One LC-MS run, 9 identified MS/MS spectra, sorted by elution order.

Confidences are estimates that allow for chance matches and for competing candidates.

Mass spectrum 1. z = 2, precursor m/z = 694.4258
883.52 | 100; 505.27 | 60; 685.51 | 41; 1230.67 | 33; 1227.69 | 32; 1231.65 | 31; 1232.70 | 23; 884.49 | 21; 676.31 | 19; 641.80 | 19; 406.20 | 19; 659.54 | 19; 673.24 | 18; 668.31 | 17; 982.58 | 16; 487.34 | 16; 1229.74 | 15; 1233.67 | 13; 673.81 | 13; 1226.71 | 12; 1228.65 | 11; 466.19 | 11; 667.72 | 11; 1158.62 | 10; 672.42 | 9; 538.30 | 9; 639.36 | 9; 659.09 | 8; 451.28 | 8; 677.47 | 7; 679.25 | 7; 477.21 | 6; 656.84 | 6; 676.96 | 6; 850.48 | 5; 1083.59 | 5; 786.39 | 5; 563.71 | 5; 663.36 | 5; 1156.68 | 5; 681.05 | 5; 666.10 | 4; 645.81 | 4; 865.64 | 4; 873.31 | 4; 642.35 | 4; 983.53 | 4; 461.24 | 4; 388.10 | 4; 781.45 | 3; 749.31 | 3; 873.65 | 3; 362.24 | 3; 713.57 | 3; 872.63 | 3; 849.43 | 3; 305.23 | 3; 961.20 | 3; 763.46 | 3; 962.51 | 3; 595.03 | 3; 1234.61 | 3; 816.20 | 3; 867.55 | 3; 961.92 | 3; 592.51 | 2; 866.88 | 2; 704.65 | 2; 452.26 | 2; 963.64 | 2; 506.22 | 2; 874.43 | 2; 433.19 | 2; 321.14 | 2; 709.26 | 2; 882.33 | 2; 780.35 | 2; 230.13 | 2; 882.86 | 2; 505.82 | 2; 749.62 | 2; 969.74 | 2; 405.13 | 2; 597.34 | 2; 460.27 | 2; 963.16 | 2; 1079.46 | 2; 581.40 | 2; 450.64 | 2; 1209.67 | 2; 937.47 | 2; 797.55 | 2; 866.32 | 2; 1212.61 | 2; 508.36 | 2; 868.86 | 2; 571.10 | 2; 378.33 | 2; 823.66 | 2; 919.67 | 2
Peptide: (+304.21)-TVPFTSK(+304.21)
Probability: 99%
Peak assignments:
  451.28 y1
  538.30 y2
  639.36 y3
  786.39 y4
  883.52 y5
  982.58 y6
  406.20 b1
  505.27 b2
  749.31 b4
  850.48 b5
  937.47 b6
  487.34 b2-H2O
  477.21 a2
  685.51 p-H2O++
  452.26 y1 M+1
  884.49 y5 M+1
  983.53 y6 M+1

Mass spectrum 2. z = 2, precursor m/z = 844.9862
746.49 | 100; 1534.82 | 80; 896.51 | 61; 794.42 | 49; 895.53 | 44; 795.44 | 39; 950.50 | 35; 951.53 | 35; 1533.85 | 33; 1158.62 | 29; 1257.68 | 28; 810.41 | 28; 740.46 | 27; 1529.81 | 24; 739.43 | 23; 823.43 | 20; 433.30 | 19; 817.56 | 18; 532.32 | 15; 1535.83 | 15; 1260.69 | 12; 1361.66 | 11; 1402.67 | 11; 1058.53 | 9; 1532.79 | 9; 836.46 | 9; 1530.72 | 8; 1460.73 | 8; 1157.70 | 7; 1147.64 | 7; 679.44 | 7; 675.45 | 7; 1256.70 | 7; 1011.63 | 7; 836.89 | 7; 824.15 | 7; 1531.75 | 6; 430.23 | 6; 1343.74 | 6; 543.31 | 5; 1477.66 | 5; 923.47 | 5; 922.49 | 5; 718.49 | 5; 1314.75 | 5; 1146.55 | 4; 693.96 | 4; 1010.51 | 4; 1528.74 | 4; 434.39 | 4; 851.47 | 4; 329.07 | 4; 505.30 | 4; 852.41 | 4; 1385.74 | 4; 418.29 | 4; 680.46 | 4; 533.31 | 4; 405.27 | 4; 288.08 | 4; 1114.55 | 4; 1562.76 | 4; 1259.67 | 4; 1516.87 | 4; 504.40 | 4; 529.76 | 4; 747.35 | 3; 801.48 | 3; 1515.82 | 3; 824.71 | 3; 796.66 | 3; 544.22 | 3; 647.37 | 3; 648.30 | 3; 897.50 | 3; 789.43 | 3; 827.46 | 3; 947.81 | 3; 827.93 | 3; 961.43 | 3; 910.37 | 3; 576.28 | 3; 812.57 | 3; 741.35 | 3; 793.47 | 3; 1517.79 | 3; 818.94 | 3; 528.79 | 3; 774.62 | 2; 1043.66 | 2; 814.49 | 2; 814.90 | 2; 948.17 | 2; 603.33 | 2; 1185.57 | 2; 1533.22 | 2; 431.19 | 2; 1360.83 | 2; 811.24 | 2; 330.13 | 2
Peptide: (+304.21)-QVFDGVPVITPGR
Probability: 99%
Peak assignments:
  430.23 y4
  543.31 y5
  739.43 y7
  895.53 y9
  1010.51 y10
  1157.70 y11
  1256.70 y12
  433.30 b1
  532.32 b2
  679.44 b3
  794.42 b4
  851.47 b5
  950.50 b6
  1146.55 b8
  1259.67 b9
  1360.83 b10
  1343.74 b10-NH3
  405.27 a1
  504.40 a2
  823.43 a5
  922.49 a6
  431.19 y4 M+1
  434.39 b1 M+1
  533.31 b2 M+1
  680.46 b3 M+1

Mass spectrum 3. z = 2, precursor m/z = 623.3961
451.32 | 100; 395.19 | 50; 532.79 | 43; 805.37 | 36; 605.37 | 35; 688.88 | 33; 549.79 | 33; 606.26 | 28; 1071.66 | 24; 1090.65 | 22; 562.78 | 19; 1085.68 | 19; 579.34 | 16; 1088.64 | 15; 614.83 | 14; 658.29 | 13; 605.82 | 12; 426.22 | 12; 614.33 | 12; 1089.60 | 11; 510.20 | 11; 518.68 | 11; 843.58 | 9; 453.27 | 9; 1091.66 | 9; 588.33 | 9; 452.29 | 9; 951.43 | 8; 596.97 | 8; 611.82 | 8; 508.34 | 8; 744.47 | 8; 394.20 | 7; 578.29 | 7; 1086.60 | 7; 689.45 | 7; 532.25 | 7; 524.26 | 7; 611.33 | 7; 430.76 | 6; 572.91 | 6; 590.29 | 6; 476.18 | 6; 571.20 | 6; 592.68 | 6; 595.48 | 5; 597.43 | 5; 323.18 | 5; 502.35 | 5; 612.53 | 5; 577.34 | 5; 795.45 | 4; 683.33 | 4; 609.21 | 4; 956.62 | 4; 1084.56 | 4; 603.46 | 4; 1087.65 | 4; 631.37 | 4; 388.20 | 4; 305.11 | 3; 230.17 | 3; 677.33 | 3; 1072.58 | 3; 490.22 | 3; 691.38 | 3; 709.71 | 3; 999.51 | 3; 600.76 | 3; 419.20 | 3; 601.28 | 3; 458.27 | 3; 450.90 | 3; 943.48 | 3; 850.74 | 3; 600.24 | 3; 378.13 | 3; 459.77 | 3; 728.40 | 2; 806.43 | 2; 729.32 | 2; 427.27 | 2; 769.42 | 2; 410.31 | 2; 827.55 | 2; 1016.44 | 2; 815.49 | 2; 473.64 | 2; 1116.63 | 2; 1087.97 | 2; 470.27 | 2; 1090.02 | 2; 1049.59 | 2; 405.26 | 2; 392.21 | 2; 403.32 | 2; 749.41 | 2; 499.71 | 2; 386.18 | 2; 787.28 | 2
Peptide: (+304.21)-NVLLVIDR
Probability: 90%
Peak assignments:
  403.32 y3
  502.35 y4
  728.40 y6
  827.55 y7
  419.20 b1
  631.37 b3
  744.47 b4
  843.58 b5
  956.62 b6
  1071.66 b7
  597.43 y5-H2O
  603.46 a3
  1072.58 b7 M+1

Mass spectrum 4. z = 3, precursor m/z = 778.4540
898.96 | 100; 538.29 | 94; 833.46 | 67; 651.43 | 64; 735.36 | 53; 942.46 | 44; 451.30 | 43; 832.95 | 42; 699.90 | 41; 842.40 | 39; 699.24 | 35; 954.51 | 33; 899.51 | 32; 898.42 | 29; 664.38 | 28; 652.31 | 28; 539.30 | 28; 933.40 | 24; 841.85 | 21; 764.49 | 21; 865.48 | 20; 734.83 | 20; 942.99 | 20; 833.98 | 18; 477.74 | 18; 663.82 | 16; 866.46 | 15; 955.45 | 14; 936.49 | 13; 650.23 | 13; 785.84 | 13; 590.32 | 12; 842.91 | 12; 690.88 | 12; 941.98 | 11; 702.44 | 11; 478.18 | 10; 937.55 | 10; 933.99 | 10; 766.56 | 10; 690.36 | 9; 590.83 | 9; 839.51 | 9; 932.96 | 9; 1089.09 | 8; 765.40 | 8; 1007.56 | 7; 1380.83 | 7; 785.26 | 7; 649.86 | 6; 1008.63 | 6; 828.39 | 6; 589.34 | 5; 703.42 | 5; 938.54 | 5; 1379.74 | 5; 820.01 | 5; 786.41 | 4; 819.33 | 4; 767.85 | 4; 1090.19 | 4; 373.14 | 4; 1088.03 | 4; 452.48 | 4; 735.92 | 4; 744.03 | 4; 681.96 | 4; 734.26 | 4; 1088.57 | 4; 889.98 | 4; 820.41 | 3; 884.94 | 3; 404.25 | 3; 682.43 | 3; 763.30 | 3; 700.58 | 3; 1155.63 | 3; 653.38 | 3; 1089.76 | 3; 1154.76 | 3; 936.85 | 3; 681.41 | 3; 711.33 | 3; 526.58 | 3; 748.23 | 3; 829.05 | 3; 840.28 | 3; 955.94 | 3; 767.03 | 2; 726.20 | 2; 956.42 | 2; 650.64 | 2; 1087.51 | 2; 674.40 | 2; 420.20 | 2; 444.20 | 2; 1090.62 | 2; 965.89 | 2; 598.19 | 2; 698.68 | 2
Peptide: (+304.21)-VGGAIHDPQFAATLLSK(+304.21)
Probability: 99%
Peak assignments:
  451.30 y1
  538.29 y2
  651.43 y3
  764.49 y4
  865.48 y5
  1007.56 y7
  1154.76 y8
  404.25 b1
  589.34 b4
  702.44 b5
  839.51 b6
  420.20 b6++
  954.51 b7
  477.74 b7++
  590.32 b9++
  663.82 b10++
  699.24 b11++
  735.36 b12++
  785.84 b13++
  842.40 b14++
  898.96 b15++
  942.46 b16++
  899.51 y14-H2O++
  832.95 b14-H2O++
  932.96 b16-H2O++
  690.36 y10++ or b11-H2O++
  936.49 y6 or b7-H2O
  452.48 y1 M+1
  539.30 y2 M+1
  652.31 y3 M+1
  703.42 b5 M+1
  765.40 y4 M+1
  955.45 b7 M+1
  1008.63 y7 M+1

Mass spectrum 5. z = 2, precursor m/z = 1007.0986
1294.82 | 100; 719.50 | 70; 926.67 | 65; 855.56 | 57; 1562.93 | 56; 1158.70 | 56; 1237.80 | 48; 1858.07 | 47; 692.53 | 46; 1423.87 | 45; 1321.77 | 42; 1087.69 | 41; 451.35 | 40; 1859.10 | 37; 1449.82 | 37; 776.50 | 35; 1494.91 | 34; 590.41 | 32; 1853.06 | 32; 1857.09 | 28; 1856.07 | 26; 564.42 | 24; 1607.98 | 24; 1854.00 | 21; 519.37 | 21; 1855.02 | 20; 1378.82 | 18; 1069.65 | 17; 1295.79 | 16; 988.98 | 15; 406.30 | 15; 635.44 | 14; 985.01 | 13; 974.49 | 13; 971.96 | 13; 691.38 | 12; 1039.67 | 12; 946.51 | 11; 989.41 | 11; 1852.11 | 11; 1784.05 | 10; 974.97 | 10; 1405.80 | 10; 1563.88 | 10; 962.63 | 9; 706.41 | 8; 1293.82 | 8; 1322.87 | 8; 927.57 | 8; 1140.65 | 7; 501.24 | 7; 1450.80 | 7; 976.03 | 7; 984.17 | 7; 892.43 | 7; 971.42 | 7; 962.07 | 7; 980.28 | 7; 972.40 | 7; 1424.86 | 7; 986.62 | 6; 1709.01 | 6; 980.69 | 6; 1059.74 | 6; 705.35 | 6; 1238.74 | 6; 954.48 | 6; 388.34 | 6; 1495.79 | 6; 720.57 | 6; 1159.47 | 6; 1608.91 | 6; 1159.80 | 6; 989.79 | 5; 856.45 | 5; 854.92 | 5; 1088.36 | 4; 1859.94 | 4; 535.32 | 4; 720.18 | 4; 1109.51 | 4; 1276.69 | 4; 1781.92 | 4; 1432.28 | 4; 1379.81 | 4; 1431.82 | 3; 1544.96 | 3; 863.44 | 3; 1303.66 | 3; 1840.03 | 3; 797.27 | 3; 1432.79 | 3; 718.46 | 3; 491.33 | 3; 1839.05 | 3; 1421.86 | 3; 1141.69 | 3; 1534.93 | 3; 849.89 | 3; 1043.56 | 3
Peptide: (+304.21)-TLAEGPTLAYGALK(+304.21)
Probability: 99%
Peak assignments:
  451.35 y1
  564.42 y2
  635.44 y3
  692.53 y4
  855.56 y5
  926.67 y6
  1039.67 y7
  1237.80 y9
  1294.82 y10
  1423.87 y11
  1494.91 y12
  1607.98 y13
  406.30 b1
  519.37 b2
  590.41 b3
  719.50 b4
  776.50 b5
  974.49 b7
  1087.69 b8
  1158.70 b9
  1321.77 b10
  1378.82 b11
  1449.82 b12
  1562.93 b13
  1405.80 y11-H2O
  1069.65 b8-H2O
  1431.82 b12-H2O
  1544.96 b13-H2O
  491.33 a2
  691.38 a4
  1059.74 a8
  1293.82 a10
  1421.86 a12
  1534.93 a13
  856.45 y5 M+1
  927.57 y6 M+1
  1238.74 y9 M+1
  1295.79 y10 M+1
  1322.87 b10 M+1
  1379.81 b11 M+1
  1424.86 y11 M+1
  1450.80 b12 M+1
  1495.79 y12 M+1
  1563.88 b13 M+1
  1608.91 y13 M+1

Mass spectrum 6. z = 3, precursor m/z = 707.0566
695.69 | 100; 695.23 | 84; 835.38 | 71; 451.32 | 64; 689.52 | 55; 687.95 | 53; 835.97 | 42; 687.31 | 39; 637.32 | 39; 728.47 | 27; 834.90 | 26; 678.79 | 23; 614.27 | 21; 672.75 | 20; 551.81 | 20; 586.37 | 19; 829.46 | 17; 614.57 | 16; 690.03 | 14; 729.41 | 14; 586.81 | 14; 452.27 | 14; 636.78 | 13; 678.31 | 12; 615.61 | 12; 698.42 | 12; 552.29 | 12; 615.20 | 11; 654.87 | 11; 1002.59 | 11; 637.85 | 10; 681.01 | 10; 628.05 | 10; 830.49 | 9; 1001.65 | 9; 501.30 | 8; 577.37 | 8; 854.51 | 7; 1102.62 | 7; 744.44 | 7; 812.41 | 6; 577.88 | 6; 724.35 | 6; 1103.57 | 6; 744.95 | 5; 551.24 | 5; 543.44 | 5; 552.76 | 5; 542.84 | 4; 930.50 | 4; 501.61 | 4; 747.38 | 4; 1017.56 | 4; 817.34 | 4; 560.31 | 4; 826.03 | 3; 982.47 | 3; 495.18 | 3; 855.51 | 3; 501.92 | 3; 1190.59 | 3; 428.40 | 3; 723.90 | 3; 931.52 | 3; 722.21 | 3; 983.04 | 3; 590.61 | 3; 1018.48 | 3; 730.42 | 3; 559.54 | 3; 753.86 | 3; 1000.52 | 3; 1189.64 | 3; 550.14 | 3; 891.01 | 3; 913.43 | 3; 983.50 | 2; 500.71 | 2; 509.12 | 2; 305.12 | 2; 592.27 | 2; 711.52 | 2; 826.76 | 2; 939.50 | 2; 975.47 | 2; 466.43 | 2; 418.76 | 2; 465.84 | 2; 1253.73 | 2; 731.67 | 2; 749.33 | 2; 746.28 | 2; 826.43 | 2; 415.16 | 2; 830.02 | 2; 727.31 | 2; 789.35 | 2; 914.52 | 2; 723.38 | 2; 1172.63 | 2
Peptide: (+304.21)-ALTTYFTSTTNYK(+304.21)
Probability: 90%
Peak assignments:
  451.32 y1
  614.27 y2
  728.47 y3
  829.46 y4
  930.50 y5
  1017.56 y6
  854.51 b5
  1001.65 b6
  501.30 b6++
  1102.62 b7
  551.81 b7++
  1189.64 b8
  835.38 b12++
  812.41 y4-NH3
  586.37 b8-H2O++
  636.78 b9-H2O++
  687.31 b10-H2O++
  452.27 y1 M+1
  729.41 y3 M+1
  855.51 b5 M+1
  931.52 y5 M+1
  1018.48 y6 M+1
  1103.57 b7 M+1

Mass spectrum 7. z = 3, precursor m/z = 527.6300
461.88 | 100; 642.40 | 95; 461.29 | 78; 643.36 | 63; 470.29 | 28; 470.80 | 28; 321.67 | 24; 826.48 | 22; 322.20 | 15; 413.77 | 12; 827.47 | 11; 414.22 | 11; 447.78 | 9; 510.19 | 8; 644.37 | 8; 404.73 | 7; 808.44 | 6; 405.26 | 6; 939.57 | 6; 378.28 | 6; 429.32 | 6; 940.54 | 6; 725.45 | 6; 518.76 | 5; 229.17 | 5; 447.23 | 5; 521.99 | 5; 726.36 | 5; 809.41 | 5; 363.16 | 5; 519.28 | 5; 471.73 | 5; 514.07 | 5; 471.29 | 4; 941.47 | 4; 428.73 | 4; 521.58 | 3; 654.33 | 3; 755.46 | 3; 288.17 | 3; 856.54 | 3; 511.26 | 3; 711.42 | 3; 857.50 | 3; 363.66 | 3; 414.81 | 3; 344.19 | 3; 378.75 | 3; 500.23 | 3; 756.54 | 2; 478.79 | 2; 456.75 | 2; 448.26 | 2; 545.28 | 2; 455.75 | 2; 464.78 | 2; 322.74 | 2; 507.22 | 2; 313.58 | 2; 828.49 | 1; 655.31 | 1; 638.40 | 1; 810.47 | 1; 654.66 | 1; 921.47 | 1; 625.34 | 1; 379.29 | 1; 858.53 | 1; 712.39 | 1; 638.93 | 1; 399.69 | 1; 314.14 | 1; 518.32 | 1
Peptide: (+304.21)-WYATLPQELR
Probability: 99%
Peak assignments:
  288.17 y2
  545.28 y4
  642.40 y5
  321.67 y5++
  755.46 y6
  378.28 y6++
  856.54 y7
  654.33 b2
  725.45 b3
  826.48 b4
  413.77 b4++
  939.57 b5
  470.29 b5++
  808.44 b4-H2O
  461.29 b5-H2O++
  827.47 b4 M+1

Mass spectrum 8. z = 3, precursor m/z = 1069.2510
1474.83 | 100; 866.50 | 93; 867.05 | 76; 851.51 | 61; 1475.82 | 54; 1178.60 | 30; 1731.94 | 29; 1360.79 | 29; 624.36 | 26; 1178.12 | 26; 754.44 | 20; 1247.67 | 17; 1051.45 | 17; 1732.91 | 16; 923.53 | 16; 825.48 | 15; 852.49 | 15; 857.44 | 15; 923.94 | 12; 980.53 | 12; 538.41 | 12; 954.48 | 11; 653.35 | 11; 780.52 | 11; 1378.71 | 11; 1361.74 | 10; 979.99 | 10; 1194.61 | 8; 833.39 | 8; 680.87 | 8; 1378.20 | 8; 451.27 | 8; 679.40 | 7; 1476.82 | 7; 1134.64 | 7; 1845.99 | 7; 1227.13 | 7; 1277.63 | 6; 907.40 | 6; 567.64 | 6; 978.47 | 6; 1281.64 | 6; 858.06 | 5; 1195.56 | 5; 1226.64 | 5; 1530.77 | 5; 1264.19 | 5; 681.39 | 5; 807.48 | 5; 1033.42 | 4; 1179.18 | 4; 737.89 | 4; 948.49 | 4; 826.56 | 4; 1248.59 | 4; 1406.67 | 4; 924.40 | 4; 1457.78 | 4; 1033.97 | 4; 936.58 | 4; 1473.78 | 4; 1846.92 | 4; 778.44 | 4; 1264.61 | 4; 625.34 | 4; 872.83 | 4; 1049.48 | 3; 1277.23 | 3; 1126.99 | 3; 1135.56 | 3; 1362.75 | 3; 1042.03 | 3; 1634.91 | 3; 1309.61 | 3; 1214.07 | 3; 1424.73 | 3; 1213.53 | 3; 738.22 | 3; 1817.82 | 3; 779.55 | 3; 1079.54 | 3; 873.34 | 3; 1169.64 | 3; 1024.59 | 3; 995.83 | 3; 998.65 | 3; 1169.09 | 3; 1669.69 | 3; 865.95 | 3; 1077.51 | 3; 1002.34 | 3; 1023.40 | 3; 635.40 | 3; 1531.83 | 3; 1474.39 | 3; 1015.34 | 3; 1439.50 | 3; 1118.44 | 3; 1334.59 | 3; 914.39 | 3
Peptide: (+304.21)-SSSITAPEGIINPPIDELLEATDSK(+304.21)
Probability: 99%
Peak assignments:
  538.41 y2
  653.35 y3
  754.44 y4
  825.48 y5
  954.48 y6
  1424.73 y10
  1634.91 y12
  1731.94 y13
  866.50 y13++
  1845.99 y14
  923.53 y14++
  980.53 y15++
  1178.60 y19++
  1264.19 y21++
  679.40 b4
  780.52 b5
  851.51 b6
  948.49 b7
  1077.51 b8
  1134.64 b9
  1247.67 b10
  624.36 b10++
  1360.79 b11
  1474.83 b12
  737.89 b12++
  1226.64 b21++
  1277.23 b22++
  1378.71 b24++
  635.40 y3-H2O
  807.48 y5-H2O
  936.58 y6-H2O
  857.44 y13-H2O++
  833.39 b6-H2O
  1457.78 b12-NH3
  826.56 y5 M+1
  852.49 b6 M+1
  1135.56 b9 M+1
  1248.59 b10 M+1
  1361.74 b11 M+1
  1475.82 b12 M+1
  1732.91 y13 M+1
  1846.92 y14 M+1

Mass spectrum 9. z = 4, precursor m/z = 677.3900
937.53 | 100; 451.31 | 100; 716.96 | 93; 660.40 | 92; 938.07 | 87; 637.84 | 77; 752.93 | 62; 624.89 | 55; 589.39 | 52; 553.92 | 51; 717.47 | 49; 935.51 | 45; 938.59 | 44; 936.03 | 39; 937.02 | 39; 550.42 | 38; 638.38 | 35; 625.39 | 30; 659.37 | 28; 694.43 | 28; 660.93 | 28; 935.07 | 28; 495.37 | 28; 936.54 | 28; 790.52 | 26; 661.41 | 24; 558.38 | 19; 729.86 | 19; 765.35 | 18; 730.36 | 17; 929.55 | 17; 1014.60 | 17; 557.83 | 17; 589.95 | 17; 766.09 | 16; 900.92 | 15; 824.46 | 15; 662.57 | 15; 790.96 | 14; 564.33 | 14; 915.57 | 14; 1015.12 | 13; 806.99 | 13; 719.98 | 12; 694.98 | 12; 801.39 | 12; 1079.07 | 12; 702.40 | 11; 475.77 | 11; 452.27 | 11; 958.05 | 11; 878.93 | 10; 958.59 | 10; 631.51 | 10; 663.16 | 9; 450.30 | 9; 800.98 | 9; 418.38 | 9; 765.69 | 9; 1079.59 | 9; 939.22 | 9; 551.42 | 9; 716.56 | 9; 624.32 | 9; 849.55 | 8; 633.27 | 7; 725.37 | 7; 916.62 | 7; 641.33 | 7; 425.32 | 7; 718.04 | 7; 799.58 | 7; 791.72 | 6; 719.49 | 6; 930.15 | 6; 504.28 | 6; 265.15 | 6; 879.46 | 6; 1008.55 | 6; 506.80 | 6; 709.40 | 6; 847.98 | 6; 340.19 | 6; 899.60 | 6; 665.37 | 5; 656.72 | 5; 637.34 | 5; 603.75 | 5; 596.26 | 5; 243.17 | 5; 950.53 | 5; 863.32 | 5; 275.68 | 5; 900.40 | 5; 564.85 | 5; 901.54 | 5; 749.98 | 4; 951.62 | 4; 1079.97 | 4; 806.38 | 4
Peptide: (+304.21)-NIVAFTGVAAALFDYGIEVK(+304.21)
Probability: 99%
Peak assignments:
  451.31 y1
  550.42 y2
  564.33 y7++
  637.84 y8++
  694.43 y9++
  729.86 y10++
  765.35 y11++
  801.39 y12++
  878.93 y14++
  631.51 b3
  702.40 b4
  950.53 b6
  624.89 b10++
  660.40 b11++
  716.96 b12++
  790.52 b13++
  847.98 b14++
  958.05 b16++
  1014.60 b17++
  849.55 y5 or b5
  929.55 y15++ or b15++
  1079.07 b18++ or y18-H2O++
  452.27 y1 M+1
  551.42 y2 M+1

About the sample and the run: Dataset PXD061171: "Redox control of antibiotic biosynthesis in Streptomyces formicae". The sample was obtained from Streptomyces formicae. Recorded for this sample: material: whole-cell biomass; medium: SFM agar; time: 5 days growth. The sample was digested using trypsin. Fragment spectra were generated by CID and measured on Orbitrap Eclipse. Fragments were measured at unit resolution, so match them within 0.5 m/z.